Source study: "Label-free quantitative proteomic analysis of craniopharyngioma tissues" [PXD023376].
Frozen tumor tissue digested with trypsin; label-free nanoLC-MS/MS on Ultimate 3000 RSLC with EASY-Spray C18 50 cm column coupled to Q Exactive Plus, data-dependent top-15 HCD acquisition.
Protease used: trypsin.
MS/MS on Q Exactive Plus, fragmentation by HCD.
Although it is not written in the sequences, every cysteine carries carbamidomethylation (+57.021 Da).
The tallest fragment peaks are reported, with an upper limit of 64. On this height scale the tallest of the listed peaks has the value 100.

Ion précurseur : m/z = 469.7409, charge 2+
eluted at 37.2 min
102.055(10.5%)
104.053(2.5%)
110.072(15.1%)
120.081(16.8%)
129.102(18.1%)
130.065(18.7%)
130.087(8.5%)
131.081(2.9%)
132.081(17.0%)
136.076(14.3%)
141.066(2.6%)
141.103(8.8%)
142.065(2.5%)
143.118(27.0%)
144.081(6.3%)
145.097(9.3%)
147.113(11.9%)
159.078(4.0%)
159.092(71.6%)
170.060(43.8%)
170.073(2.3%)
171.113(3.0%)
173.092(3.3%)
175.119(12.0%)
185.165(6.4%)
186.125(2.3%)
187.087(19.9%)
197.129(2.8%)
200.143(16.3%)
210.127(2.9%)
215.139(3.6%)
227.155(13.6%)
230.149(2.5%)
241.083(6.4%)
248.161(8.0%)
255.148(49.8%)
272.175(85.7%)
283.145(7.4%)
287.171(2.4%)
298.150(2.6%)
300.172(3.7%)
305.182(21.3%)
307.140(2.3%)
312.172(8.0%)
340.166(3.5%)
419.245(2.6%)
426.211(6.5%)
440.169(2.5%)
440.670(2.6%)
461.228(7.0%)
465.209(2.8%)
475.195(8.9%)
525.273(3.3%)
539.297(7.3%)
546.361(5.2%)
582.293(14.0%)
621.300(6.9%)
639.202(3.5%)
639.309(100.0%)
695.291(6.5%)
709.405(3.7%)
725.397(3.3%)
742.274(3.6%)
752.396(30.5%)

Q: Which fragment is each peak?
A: 129.102 [y1-18], 130.087 [y1-17], 131.081 [internal GT-28], 136.076 [immonium Y], 141.066 [internal GT-18], 143.118 [internal IG-28], 147.113 [y1], 159.078 [internal GT], 159.092 [immonium W], 171.113 [internal IG], 230.149 [y2-18], 248.161 [y2], 272.175 [a2], 287.171 [y3-18], 300.172 [b2], 305.182 [y3], 461.228 [prec-17(2+)], 525.273 [y5], 582.293 [y6], 621.300 [y7-18], 639.309 [y7], 752.396 [y8]

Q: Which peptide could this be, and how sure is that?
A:
1. WIGGGYGTK: confident, 99%